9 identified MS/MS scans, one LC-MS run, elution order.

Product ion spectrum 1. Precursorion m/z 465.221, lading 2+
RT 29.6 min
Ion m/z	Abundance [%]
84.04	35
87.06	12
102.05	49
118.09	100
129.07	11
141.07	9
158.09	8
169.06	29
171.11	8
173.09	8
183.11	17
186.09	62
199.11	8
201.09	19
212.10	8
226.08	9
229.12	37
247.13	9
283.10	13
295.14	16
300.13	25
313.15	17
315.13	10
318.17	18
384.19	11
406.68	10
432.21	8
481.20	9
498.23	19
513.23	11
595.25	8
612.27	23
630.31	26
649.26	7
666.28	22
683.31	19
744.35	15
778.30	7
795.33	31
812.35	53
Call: GQNPTNAEV
Confidence in the match: 99%
Explained peaks:
mz,ion
84.04,immonium E-H2O
87.06,immonium N
102.05,immonium E
118.09,y1
158.09,a2
169.06,b2-NH3
171.11,internal PT-CO
173.09,internal AE-CO
186.09,b2
199.11,internal PT
201.09,internal AE
212.10,internal NP
229.12,y2-H2O
247.13,y2
283.10,b3-NH3
295.14,internal NPT-H2O
300.13,b3
313.15,internal NPT
315.13,internal NAE
318.17,y3
384.19,internal PTNA
432.21,y4
481.20,b5-NH3
498.23,b5
513.23,internal PTNAE
595.25,b6-NH3
612.27,b6
630.31,y6
666.28,b7-NH3
683.31,b7
744.35,y7
795.33,b8-NH3
812.35,b8

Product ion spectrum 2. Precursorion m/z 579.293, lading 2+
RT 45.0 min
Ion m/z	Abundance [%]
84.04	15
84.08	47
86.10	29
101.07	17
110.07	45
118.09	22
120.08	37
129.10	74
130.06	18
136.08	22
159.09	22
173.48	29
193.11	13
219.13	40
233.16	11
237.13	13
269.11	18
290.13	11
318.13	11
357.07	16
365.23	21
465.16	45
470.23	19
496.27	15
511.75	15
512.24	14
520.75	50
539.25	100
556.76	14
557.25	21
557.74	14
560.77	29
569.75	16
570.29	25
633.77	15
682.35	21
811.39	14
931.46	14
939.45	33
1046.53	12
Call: KVHMWEQTV
Confidence in the match: 99%
Protein: Structural maintenance of chromosomes protein 1A (SMC1A, Q14683); Protein positions: 834-842
Explained peaks:
mz,ion
84.04,immonium E-H2O
84.08,immonium K-NH3
101.07,immonium Q
110.07,immonium H
118.09,y1
159.09,immonium W
219.13,y2
365.23,b3
470.23,b7 2+
496.27,b4
511.75,b8-H2O 2+
512.24,b8-NH3 2+
520.75,b8 2+
570.29,precursor-H2O 2+
682.35,b5
811.39,b6
939.45,b7

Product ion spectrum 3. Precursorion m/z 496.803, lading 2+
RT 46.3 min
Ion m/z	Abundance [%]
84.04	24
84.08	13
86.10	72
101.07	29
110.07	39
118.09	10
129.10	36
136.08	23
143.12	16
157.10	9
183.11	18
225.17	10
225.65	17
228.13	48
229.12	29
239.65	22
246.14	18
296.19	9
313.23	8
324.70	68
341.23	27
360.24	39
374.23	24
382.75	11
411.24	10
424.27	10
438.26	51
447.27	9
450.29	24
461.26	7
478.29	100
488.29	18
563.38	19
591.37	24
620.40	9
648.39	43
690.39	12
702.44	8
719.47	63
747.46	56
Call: RLAHLGVQV
Confidence in the match: 99%
Protein: Dolichyl-diphosphooligosaccharide--protein glycosyltransferase subunit 1 (RPN1, P04843); Protein positions: 80-88
Explained peaks:
mz,ion
84.04,immonium Q-NH3
86.10,immonium L/I
101.07,immonium Q
110.07,immonium H
118.09,y1
129.10,internal GV-CO
157.10,internal GV
228.13,y2-H2O
229.12,y2-NH3
239.65,b4 2+
246.14,y2
296.19,b5 2+
313.23,a3
324.70,b6 2+
341.23,b3
374.23,b7 2+
438.26,b8 2+
450.29,a4
461.26,b4-NH3
478.29,b4
488.29,precursor-NH3 2+
563.38,a5
591.37,b5
620.40,a6
648.39,b6
719.47,a7
747.46,b7

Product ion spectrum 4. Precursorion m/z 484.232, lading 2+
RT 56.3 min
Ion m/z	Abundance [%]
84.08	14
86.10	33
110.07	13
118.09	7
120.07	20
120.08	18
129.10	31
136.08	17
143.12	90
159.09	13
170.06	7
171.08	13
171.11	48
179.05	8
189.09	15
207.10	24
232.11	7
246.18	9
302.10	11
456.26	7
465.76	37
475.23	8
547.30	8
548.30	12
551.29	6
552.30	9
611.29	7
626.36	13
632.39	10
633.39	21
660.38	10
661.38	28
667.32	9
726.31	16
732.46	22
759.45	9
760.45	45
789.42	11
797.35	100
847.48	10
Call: AVADDFCKV
Confidence in the match: 99%
Explained peaks:
mz,ion
84.08,immonium K-NH3
118.09,y1
120.08,immonium F
143.12,a2
171.11,b2
246.18,y2
302.10,internal ADD
611.29,y5
726.31,y6
797.35,y7

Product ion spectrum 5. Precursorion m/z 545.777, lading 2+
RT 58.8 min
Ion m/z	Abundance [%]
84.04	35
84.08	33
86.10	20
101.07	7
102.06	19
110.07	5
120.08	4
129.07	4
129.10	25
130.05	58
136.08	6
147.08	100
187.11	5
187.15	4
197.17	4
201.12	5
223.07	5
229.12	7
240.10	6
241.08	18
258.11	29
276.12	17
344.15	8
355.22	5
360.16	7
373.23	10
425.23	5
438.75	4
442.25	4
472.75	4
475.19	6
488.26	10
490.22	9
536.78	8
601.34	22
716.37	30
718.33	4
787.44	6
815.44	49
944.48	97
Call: KLMDLDVEQ
Confidence in the match: 99%
Protein: Proliferating cell nuclear antigen (PCNA, P12004); Protein positions: 117-125
Explained peaks:
mz,ion
84.04,immonium E-H2O
84.08,immonium K-NH3
86.10,immonium L/I
101.07,immonium Q
102.06,immonium E
129.07,y1-H2O
130.05,y1-NH3
147.08,y1
201.12,internal DL-CO
229.12,internal DL
258.11,y2-H2O
276.12,y2
344.15,internal DLD
355.22,b3-H2O
360.16,internal LMD
373.23,b3
472.75,b8 2+
475.19,internal MDLD
488.26,b4
490.22,y4
536.78,precursor-H2O 2+
601.34,b5
716.37,b6
718.33,y6
787.44,a7
815.44,b7
944.48,b8

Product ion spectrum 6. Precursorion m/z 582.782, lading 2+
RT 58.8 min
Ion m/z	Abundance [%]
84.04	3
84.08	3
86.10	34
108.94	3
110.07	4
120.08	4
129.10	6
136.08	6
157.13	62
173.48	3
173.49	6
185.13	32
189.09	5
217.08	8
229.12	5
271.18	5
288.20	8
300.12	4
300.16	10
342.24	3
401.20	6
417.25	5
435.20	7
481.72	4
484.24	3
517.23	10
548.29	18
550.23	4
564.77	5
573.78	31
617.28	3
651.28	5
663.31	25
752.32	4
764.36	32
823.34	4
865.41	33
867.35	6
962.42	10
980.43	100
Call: ALDTTDMERL
Confidence in the match: 99%
Protein: Transcription elongation factor SPT6 (SUPT6H, Q7KZ85); Protein positions: 442-451
Explained peaks:
mz,ion
84.04,immonium E-H2O
86.10,immonium L/I
157.13,a2
185.13,b2
189.09,internal DT-CO
217.08,internal DT
229.12,internal LD
271.18,y2-NH3
288.20,y2
300.16,b3
401.20,b4
417.25,y3
481.72,y8-H2O 2+
484.24,b5-H2O
517.23,b9 2+
548.29,y4
573.78,precursor-H2O 2+
617.28,b6
663.31,y5
764.36,y6
865.41,y7
962.42,y8-H2O
980.43,y8

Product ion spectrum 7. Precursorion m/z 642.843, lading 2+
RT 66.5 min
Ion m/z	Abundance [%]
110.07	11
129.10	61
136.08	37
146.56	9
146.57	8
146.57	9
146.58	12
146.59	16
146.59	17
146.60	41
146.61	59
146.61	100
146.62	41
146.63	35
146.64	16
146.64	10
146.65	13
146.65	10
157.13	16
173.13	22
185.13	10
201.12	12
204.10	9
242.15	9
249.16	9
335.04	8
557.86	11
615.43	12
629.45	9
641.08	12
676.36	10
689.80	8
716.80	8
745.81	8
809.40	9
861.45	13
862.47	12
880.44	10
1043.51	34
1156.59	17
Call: KLYANMFERL
Confidence in the match: 90%
Protein: Peptidyl-prolyl cis-trans isomerase FKBP4 (FKBP4, Q02790); Protein positions: 409-418
Explained peaks:
mz,ion
136.08,immonium Y
809.40,y6
880.44,y7
1043.51,y8
1156.59,y9

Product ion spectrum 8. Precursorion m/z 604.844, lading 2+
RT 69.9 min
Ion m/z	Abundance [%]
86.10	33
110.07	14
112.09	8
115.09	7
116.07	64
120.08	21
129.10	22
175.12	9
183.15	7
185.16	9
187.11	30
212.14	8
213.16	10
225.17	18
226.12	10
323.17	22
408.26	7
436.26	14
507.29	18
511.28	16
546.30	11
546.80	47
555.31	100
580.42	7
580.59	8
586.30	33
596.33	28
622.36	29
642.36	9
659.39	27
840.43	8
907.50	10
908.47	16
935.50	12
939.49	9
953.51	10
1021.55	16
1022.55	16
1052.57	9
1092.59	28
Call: RIFLEFERV
Confidence in the match: 99%
Protein: Splicing factor 45 (RBM17, Q96I25); Protein positions: 354-362
Explained peaks:
mz,ion
86.10,immonium L/I
112.09,immonium R-NH3
120.08,immonium F
546.30,b8 2+
596.33,precursor-NH3 2+
642.36,b5-NH3
659.39,b5
907.50,a7
935.50,b7
939.49,y7
1052.57,y8

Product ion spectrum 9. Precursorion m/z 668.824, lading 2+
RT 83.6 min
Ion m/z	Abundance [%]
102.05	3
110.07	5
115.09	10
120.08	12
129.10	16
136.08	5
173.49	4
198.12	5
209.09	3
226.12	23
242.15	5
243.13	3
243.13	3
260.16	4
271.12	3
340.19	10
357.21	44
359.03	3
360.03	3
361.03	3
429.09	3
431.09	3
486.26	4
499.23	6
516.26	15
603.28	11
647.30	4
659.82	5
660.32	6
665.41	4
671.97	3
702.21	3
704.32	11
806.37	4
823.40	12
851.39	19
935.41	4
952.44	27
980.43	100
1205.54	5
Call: RMLDMGFEPQI
Confidence in the match: 99%
Explained peaks:
mz,ion
102.05,immonium E
120.08,immonium F
198.12,internal PQ-CO
226.12,internal PQ
242.15,y2-H2O
243.13,y2-NH3
260.16,y2
271.12,b2-NH3
340.19,y3-NH3
357.21,y3
486.26,y4
499.23,b4-NH3
516.26,b4
603.28,b10 2+
647.30,b5
659.82,precursor-H2O 2+
660.32,precursor-NH3 2+
704.32,b6
823.40,a7
851.39,b7
952.44,a8
980.43,b8
1205.54,b10

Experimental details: Taxonomy: Homo sapiens. Sample details: run type: fraction series; strain: SK-N-MC expressing HLA-A*02:01; material: cells; health: Ewing sarcoma; treatment: interferon gamma; dose: 100 IU/mL; time: 24 h; extract: HLA class I peptides (bb7.2 immunoprecipitation); fraction: 8. Was there a digestion step? No, the peptides were measured without protease treatment. How were the spectra acquired? On Orbitrap Fusion, using HCD.